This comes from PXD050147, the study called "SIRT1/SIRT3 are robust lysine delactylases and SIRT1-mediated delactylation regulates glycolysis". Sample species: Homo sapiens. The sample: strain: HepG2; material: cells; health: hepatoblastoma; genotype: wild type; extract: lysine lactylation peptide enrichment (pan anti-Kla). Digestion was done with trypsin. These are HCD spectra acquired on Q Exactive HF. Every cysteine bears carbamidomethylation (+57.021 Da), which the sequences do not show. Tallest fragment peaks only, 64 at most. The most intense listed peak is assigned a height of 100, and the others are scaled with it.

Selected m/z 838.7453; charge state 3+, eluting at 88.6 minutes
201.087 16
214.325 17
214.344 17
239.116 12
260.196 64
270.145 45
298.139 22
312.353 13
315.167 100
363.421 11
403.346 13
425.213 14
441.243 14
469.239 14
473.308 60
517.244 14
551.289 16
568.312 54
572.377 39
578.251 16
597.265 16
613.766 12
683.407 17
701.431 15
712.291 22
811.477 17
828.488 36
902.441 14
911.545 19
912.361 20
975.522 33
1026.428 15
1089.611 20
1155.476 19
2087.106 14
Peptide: K[Lactyl]NPGVGNGDDEAAELM[Oxidation]QQVNVLK
Assignment confidence: weak
Neutral mass: 2513.214 Da
Peak identities:
201.087 EA internal
260.196 y(2)
298.139 b(2)-NH3
315.167 b(2)
425.213 PGVGN internal
441.243 a(4)
469.239 b(4)
473.308 y(4)
517.244 LM[Oxidation]QQ internal
551.289 b(5)-NH3
568.312 b(5)
572.377 y(5)
578.251 b(11) 2+
613.766 b(12) 2+
683.407 y(6)-NH3
811.477 y(7)-NH3
828.488 y(7)
975.522 y(8)
1155.476 b(11)